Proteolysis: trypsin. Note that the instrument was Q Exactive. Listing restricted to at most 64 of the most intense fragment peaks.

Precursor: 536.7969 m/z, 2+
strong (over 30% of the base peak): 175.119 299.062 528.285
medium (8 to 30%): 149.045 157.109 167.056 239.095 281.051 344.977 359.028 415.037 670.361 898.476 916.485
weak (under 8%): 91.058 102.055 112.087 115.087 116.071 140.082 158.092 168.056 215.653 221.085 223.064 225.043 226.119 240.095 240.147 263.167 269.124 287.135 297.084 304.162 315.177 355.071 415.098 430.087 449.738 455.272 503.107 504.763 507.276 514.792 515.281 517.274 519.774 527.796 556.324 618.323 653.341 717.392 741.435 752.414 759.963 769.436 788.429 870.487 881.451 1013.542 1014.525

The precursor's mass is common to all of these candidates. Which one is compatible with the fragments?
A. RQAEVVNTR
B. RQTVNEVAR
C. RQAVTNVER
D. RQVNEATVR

Answer: C, RQAVTNVER.

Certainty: 0.99
Ion assignments:
m/z 175.119: y1
m/z 304.162: y2
m/z 517.274: y4
m/z 618.323: y5
m/z 717.392: y6
m/z 788.429: y7
m/z 916.485: y8
m/z 455.272: b4
m/z 556.324: b5
m/z 670.361: b6
m/z 769.436: b7
m/z 898.476: b8
m/z 449.738: b8++
m/z 157.109: y1-H2O
m/z 158.092: y1-NH3
m/z 287.135: y2-NH3
m/z 653.341: b6-NH3
m/z 752.414: b7-NH3
m/z 881.451: b8-NH3
m/z 741.435: a7
m/z 870.487: a8
m/z 527.796: parent-H2O++
m/z 528.285: parent-NH3++
m/z 102.055: imm(E)
m/z 112.087: imm(R-NH3)